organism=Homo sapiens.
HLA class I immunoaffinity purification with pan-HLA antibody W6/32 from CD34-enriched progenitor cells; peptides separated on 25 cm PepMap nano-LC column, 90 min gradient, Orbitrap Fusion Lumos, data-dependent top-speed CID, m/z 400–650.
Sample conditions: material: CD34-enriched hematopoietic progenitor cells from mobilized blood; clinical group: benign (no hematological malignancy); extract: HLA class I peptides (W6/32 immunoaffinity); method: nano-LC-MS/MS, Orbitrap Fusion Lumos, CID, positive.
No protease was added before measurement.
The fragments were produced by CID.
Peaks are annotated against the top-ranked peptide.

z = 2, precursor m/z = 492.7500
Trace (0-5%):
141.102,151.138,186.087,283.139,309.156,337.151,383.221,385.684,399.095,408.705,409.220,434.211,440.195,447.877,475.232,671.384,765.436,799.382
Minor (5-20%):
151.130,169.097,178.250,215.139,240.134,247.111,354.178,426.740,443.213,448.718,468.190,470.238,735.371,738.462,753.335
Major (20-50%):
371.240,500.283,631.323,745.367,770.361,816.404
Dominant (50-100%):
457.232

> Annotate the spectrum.
215.139 [y2 +PV]; 371.240 [y3 +R]; 500.283 [y4 +E]; 631.323 [y5 +M]; 745.367 [y6 +N]; 816.404 [y7 +A]; 408.705 [y7 2+]; 457.232 [y8 2+ +P]; 169.097 [b2 +AP]; 240.134 [b3 +A]; 354.178 [b4 +N]; 770.361 [b7 +MER]; 385.684 [b7 2+]; 434.211 [b8 2+ +P]; 799.382 [y7-NH3]; 448.718 [y8-NH3 2+]; 337.151 [b4-NH3]; 468.190 [b5-NH3]; 753.335 [b7-NH3]; 141.102 [a2]; 186.087 [AN internal]; 283.139 [PAN internal]

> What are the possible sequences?
APANMERPV
P(correct): 0.99

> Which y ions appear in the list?
y2, y3, y4, y5, y6, y7 and y8.

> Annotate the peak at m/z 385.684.
m/z 385.684: b7 2+, the first 7 residues (APANMER), charge 2+.

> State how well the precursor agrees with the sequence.
With a calculated m/z of 492.7502, the error comes to -0.4 ppm.